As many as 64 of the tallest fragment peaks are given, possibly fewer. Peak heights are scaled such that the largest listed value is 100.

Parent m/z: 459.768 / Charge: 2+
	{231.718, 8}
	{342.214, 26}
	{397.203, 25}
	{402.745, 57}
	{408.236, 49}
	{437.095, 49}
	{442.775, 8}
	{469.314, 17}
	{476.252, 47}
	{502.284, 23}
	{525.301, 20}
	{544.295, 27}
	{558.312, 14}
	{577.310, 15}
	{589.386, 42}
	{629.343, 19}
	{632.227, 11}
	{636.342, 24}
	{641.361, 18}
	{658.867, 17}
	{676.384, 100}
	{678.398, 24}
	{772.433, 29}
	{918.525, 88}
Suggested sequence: NKVTLDTK
Assignment confidence: fairly high, 95%
Other candidates: none
PTMs: none | Chemical formula: C39H71N11O14 | Calculated mass: 917.5182 Da | Intensity explained: 42% | Cleavages seen: 4 of 7 | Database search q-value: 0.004 | Source protein: beta-N-acetylhexosaminidase (SAMN05444388_102381, A0A1M5J4G6) | Protein's organism: Flavobacterium johnsoniae | Neutral mass: 917.521 Da | Order not fixed by the main ion series: T4-T7
Identified fragments:
y6: 676.384
prec: 918.525
y7²⁺: 402.745
b7: 772.433
b3: 342.214
y5: 577.310

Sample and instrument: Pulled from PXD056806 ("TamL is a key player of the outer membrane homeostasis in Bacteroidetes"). The sample was obtained from Flavobacterium johnsoniae. Recorded for this sample: medium: CYE medium. Protein digestion was performed with trypsin. Analysis was carried out on timsTOF Pro.